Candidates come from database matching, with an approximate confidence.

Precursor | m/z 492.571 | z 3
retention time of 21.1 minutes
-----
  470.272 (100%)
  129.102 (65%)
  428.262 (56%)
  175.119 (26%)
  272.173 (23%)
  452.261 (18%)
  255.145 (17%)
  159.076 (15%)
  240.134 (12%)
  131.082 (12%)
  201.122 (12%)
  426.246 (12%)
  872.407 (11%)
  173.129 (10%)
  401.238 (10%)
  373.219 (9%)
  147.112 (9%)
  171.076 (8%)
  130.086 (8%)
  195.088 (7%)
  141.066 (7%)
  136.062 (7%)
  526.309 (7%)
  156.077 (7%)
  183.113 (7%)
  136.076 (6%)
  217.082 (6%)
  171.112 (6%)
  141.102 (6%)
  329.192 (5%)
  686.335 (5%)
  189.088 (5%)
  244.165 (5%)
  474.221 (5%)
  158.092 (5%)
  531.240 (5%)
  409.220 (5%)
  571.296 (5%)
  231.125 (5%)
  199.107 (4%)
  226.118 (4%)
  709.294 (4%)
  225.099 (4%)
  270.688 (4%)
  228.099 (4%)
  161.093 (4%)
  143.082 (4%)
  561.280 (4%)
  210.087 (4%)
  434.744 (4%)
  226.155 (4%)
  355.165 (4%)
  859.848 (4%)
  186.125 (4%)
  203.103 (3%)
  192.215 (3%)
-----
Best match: GTSTEKDATDPTPR (99%)
Molecular formula: C59H98N18O26
Calculated mass: 1474.6900 Da
Bonds covered: 6 of 13
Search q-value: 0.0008
From protein: MFS transporter, putative (NFIA_064420, A1D6D4)
Protein positions: 232-245
Observed mass: 1474.691 Da
Fragment annotation: {"a2": 131.082, "b2-H2O": 141.066, "y1-NH3": 158.092, "b2": 159.076, "TS-CO internal": 161.093, "TS-H2O internal": 171.076, "PT-CO internal": 171.112, "y1": 175.119, "TS internal": 189.088, "PT internal": 199.107, "TD internal": 217.082, "b3-H2O": 228.099, "y2-NH3": 255.145, "y2": 272.173, "y3": 373.219, "y4-H2O": 452.261, "y4": 470.272, "TEKD internal": 474.221, "y8": 872.407}

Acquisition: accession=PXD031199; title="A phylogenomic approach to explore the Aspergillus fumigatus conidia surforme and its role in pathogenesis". Sample details: material: conidial surface peptides (trypsin shaving); medium: potato dextrose agar. Protein digestion was performed with trypsin. The instrument in this experiment was Q Exactive HF.